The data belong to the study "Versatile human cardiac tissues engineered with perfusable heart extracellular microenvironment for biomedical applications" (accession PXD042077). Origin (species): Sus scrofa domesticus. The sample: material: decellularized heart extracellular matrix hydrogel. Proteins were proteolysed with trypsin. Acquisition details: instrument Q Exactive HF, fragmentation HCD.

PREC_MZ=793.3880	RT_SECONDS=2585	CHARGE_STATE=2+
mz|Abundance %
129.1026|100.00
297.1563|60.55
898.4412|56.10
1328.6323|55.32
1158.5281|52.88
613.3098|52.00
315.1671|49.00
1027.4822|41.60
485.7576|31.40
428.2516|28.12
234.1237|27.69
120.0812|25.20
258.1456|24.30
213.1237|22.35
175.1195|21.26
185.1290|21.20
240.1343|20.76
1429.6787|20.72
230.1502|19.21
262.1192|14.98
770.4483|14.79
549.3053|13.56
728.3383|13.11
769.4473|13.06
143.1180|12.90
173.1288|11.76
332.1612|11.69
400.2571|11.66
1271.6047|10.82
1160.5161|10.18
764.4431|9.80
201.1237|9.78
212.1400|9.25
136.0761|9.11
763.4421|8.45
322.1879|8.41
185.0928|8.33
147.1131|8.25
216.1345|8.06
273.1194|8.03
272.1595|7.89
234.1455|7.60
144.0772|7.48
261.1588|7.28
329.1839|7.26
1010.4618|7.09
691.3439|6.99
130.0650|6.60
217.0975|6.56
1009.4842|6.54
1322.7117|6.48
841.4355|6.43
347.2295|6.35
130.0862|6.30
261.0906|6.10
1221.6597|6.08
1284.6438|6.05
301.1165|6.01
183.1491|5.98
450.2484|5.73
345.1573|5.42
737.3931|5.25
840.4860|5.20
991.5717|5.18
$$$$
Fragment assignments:
y1 +R 175.1195
y2 +F 322.1879
y3 +Q 450.2484
y4 +Y 613.3098
y5 +D 728.3383
y7 +GL 898.4412
y8 +E 1027.4822
y9 +M 1158.5281
y10 +L 1271.6047
y11 +G 1328.6323
y12 +T 1429.6787
b2 +[+57.0215]-VT 258.1456
b3 +G 315.1671
b4 +L 428.2516
y8-H2O 1009.4842
y8-NH3 1010.4618
b2-H2O 240.1343
b3-H2O 297.1563
a1 129.1026
a2 230.1502
a4 400.2571
int ME 261.0906
int TGL 272.1595
Imm-F 120.0812
Imm-Y 136.0761
Peptide candidates:
* [+57.0215]-VTGLMEGLDYQFR - very likely
Precursor error: +0.5 ppm; Explained intensity: 64%; Cleavages seen: 11 of 12; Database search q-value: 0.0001; Observed mass: 1584.761 Da